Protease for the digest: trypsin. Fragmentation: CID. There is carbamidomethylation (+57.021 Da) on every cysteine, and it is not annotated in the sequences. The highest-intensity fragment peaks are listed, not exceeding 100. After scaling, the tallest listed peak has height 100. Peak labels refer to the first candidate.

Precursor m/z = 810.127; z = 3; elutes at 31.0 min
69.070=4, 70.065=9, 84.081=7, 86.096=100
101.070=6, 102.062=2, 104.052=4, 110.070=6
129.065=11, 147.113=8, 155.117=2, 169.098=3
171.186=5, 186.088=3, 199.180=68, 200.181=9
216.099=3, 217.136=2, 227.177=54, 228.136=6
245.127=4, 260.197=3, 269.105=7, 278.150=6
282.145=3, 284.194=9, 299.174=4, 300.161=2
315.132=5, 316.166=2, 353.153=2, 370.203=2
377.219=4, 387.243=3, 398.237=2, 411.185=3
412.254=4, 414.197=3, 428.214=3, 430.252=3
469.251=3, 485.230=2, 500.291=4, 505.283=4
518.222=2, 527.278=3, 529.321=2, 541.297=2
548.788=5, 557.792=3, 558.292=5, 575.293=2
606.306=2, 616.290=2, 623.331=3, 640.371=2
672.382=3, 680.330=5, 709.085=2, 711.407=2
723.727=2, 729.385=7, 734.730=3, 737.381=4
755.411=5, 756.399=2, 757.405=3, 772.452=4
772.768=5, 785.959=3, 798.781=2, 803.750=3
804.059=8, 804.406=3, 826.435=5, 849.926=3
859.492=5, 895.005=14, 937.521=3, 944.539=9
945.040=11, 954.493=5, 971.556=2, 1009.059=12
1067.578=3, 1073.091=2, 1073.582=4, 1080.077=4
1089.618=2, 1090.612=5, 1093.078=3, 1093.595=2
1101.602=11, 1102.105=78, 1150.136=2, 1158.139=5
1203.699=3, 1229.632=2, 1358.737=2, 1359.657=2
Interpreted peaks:
imm(K-17): 84.081
imm(L/I): 86.096
imm(Q): 101.070
imm(M): 104.052
y1: 147.113
internal-GQ: 186.088
a2: 199.180
b2: 227.177
internal-IN: 228.136
y2: 278.150
b3: 284.194
y3: 377.219
b4: 412.254
internal-GQEV: 414.197
internal-LGQE: 428.214
y7^2: 430.252
y4: 505.283
b5: 541.297
b6-17: 623.331
b6: 640.371
y11^2: 672.382
b7: 711.407
y6-17: 729.385
y13^2: 785.959
y7: 859.492
y15^2: 895.005
y16^2: 944.539
y16^2 M+1: 945.040
b9: 971.556
y17^2: 1009.059
b10-18: 1067.578
y18^2: 1073.091
y19-17^2: 1093.078
y19^2: 1101.602
y20^2: 1158.139
Likeliest peptide: ILGQEVAFININKELLQQVMK
Match probability: 99%
Intensity explained: 56%
Precursor neutral mass: 2427.359 Da
Order not shown by the fragments: I11-E14, L15-Q17